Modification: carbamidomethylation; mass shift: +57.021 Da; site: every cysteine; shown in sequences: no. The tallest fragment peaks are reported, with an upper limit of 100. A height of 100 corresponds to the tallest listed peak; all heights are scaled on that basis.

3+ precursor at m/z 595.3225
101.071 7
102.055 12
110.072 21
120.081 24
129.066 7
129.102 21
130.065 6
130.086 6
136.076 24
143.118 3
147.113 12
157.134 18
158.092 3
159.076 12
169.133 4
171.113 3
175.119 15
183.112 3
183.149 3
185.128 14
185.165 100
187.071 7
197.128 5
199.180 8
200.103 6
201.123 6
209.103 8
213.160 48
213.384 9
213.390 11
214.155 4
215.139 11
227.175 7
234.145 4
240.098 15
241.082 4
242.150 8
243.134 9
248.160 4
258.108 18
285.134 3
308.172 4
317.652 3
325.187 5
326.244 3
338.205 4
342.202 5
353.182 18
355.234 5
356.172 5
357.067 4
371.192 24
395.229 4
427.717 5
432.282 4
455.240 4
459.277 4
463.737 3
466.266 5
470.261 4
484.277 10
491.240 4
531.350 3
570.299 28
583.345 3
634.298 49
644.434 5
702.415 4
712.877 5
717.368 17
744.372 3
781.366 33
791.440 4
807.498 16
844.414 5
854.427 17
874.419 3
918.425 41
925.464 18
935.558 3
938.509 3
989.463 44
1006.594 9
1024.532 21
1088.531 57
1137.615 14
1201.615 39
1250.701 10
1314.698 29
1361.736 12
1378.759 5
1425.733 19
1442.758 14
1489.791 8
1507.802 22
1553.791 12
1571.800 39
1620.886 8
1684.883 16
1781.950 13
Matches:
#1 VLEQLIVAHFPM[Oxidation]QSR (very strong)
Calculated mass: 1782.9451 Da; Precursor error: +0.3 ppm; Share of listed intensity explained: 75%; Backbone bonds with an ion: 11 of 14; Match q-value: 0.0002; From protein: DNA-dependent protein kinase catalytic subunit (PRKDC, P78527); Stretches of unproven order: P11-S14
Peak identities:
101.071: Q immonium
102.055: E immonium
110.072: H immonium
120.081: F immonium
143.118: int VA-CO
158.092: y1-NH3
171.113: int VA
175.119: y1
185.165: a2
199.180: int LI-CO
209.103: int AH
213.160: b2
214.155: int QL-CO
215.139: int LE-CO
227.175: int LI
240.098: int EQ-H2O
242.150: int QL
243.134: int LE
258.108: int EQ
285.134: int HF
308.172: int VAH
317.652: y5(2+)
326.244: int LIV
342.202: b3
353.182: int LEQ-H2O
355.234: int QLI
356.172: int AHF
371.192: int LEQ
455.240: int VAHF
470.261: b4
484.277: int LEQL
570.299: y5-CH4SO
583.345: b5
634.298: y5
712.877: y12-H2O(2+)
717.368: y6-CH4SO
781.366: y6
854.427: y7-CH4SO
918.425: y7
925.464: y8-CH4SO
989.463: y8
1024.532: y9-CH4SO
1088.531: y9
1137.615: y10-CH4SO
1201.615: y10
1250.701: y11-CH4SO
1314.698: y11
1378.759: y12-CH4SO
1425.733: y12-NH3
1442.758: y12
1507.802: y13-CH4SO
1553.791: y13-H2O
1571.800: y13
1620.886: y14-CH4SO
1684.883: y14

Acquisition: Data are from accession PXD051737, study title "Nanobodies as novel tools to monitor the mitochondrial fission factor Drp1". The sample was obtained from Homo sapiens. Conditions of this sample: strain: HEK293; material: cell lysate pull-down (bound fraction); extract: nanotrap immunoprecipitation. The protease here was trypsin. Acquired on Q Exactive HF. Fragments with a clear isotope pattern were recalculated as singly charged ions.